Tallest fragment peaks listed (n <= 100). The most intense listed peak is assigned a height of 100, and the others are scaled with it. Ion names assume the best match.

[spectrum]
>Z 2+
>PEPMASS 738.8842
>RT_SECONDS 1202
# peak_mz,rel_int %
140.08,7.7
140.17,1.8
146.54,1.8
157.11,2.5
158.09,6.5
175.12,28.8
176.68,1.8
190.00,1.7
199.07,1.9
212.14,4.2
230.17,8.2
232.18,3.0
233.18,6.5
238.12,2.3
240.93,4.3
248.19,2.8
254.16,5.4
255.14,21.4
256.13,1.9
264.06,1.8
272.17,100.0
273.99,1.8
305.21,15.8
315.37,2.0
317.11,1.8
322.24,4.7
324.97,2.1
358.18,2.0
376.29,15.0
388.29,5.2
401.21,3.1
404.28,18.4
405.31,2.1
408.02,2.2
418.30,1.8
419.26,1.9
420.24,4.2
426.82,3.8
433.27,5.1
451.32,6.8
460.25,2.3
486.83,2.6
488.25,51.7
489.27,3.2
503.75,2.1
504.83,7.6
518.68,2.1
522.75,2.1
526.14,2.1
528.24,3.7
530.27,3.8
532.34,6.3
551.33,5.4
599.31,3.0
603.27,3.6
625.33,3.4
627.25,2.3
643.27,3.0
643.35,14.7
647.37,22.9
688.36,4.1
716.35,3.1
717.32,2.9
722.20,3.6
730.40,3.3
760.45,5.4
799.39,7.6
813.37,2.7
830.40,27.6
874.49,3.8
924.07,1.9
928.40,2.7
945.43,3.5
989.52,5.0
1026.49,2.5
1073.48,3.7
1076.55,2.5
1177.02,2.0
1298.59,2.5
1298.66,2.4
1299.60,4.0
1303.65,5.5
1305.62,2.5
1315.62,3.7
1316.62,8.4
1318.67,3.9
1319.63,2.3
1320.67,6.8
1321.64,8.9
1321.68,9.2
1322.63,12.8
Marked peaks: y(1)-H2O = 157.11, y(1)-NH3 = 158.09, y(1) = 175.12, y(2)-H2O = 254.16, y(2)-NH3 = 255.14, y(2) = 272.17, tag ion = 305.21, int NDS = 317.11, a(1) = 376.29, y(3) = 401.21, b(1) = 404.28, y(4) = 488.25, y(9)-H2O 2+ = 528.24, b(2) = 532.34, y(5) = 603.27, b(3) = 647.37, y(6) = 717.32, b(4) = 760.45, y(7)-NH3 = 813.37, y(7) = 830.40, b(5) = 874.49, y(8)-NH3 = 928.40, y(8) = 945.43, b(6) = 989.52, y(9) = 1073.48, b(7) = 1076.55
Best candidate: (tmtpro)-VQDINDSEPR (99%)
PTMs: a TMTpro tag on the N-terminus
Precursor mass error: -0.2 ppm
Explained intensity: 59%
Order not shown by the fragments: none

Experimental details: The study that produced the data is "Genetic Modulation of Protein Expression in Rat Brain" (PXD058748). The origin of the sample is Rattus norvegicus. Recorded for this sample: material: whole brain. Digestion protease: trypsin. Instrument: Orbitrap Fusion, HCD.